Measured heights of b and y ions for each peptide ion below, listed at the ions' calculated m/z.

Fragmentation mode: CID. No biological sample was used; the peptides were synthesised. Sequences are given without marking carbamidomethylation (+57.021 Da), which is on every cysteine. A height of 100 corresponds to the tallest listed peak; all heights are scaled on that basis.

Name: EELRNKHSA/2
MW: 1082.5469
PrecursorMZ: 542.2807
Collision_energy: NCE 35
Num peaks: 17
177.087 2 y2
259.092 9 b2
314.146 10 y3
372.177 9 b3
413.238 10 y7^2+
442.241 14 y4
454.241 19 b7^2+
477.759 8 y8^2+
497.757 100 b8^2+
556.284 2 y5
642.321 4 b5
712.385 54 y6
770.416 23 b6
825.469 2 y7
907.474 8 b7
954.512 2 y8
994.506 1 b8

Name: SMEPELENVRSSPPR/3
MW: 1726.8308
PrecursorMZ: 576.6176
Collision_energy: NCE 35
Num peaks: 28
175.119 1 y1
185.116 1 y3^2+
219.080 6 b2
272.148 1 y5^2+
272.172 1 y2
348.122 10 b3
350.198 1 y6^2+
369.224 1 y3
399.733 1 y7^2+
445.175 1 b4
456.754 3 y8^2+
521.275 5 y9^2+
543.289 1 y5
593.282 1 b10^2+
642.339 2 y11^2+
680.314 1 b12^2+
687.302 1 b6
690.865 100 y12^2+
699.390 1 y6
728.840 1 b13^2+
755.386 39 y13^2+
777.367 1 b14^2+
798.458 1 y7
816.344 1 b7
820.907 1 y14^2+
912.501 1 y8
930.387 1 b8
1029.456 1 b9

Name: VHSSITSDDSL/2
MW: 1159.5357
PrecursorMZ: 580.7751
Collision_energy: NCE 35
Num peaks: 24
219.134 14 y2
237.135 5 b2
262.645 1 b5^2+
313.169 1 b6^2+
324.167 2 b3
334.161 4 y3
411.199 2 b4
414.198 3 b8^2+
449.188 7 y4
471.712 10 b9^2+
515.228 100 b10^2+
524.283 63 b5
531.241 3 y10^2+
536.220 25 y5
625.330 32 b6
637.268 34 y6
712.362 12 b7
750.352 2 y7
827.389 16 b8
837.384 1 y8
924.416 3 y9
942.416 31 b9
1029.448 27 b10
1061.475 1 y10

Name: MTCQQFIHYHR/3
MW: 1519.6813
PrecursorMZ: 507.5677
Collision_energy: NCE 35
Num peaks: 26
156.593 1 y2^2+
175.119 2 y1
233.095 6 b2
306.654 3 y4^2+
312.178 2 y2
363.196 2 y5^2+
393.126 2 b3
436.730 8 y6^2+
475.241 6 y3
500.759 3 y7^2+
521.185 1 b4
523.731 1 b8^2+
564.789 11 y8^2+
605.263 1 b9^2+
612.300 5 y4
644.804 100 y9^2+
649.243 2 b5
673.792 3 b10^2+
695.328 66 y10^2+
725.384 1 y5
796.312 1 b6
872.453 1 y6
909.396 1 b7
1000.511 1 y7
1128.570 1 y8
1209.518 1 b9